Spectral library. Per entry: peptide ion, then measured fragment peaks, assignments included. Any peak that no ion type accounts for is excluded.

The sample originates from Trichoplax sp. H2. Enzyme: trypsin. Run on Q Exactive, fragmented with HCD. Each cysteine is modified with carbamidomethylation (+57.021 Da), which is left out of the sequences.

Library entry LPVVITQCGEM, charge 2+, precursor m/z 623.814
86.097	100	Imm-L/I
101.071	4	Imm-Q
102.055	24	Imm-E
104.053	21	Imm-M
133.043	6	Imm-C(cam)
150.058	51	y1
211.145	5	b2
261.090	15	y2-H2O
296.197	23	internal PVV
310.211	4	b3
329.089	4	internal CGE-H2O
347.101	19	internal CGE
381.283	8	a4
409.280	17	b4
522.359	14	b5
751.466	4	b7
Confidence: 0.99

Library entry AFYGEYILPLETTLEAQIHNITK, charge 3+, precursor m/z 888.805
191.117	79	a2
219.112	35	b2
248.160	14	y2
340.186	25	internal PLE
350.133	63	internal YGE
361.245	6	y3
382.173	13	b3
406.193	4	internal EYI
441.232	6	internal PLET
453.268	6	internal LPLE
463.215	21	internal GEYI
475.287	23	y4
513.195	13	internal YGEY
568.236	5	b5
612.345	22	y5
725.422	12	y6
836.454	5	y7-NH3
844.385	5	b7
845.947	4	y15-NH3^2+
853.479	6	y7
854.465	100	y15^2+
911.006	30	y16^2+
924.522	21	y8
967.539	11	y17^2+
1036.551	5	y9-NH3
1053.557	26	y9
1166.646	15	y10
1267.694	16	y11
1368.749	20	y12
1497.790	12	y13
1707.921	49	y15
Confidence: 0.99